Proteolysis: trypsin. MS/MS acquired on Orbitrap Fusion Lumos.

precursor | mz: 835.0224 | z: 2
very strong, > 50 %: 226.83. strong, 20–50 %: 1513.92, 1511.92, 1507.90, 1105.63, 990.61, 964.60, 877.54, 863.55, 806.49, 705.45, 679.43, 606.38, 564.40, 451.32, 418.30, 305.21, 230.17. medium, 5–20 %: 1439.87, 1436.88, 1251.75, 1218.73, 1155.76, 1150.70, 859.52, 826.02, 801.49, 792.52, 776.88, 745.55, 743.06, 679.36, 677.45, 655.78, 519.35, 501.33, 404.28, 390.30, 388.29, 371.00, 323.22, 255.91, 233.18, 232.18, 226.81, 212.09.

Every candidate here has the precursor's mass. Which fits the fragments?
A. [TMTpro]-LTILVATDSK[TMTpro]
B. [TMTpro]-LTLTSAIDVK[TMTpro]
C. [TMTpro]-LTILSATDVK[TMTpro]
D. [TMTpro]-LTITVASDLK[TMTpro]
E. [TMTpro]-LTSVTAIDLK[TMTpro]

Result: E, [TMTpro]-LTSVTAIDLK[TMTpro]. The b and y ions that match come to 6 for A, 6 for B, 6 for C, 10 for D and 17 for E.

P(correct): 0.99
Peak annotations: 564.40 (y2), 451.32 (y1), 418.30 (b1), 679.43 (y3), 1105.63 (b8), 877.54 (b6), 964.60 (y6), 990.61 (b7), 806.49 (b5), 606.38 (b3), 705.45 (b4), 863.55 (y5), 305.21 (intact tag), 519.35 (b2), 390.30 (a1), 792.52 (y4), 1251.75 (y9), 859.52 (b6-18), 1150.70 (y8), 1218.73 (b9), 677.45 (a4), 826.02 (precursor-18^2), 501.33 (b2-18)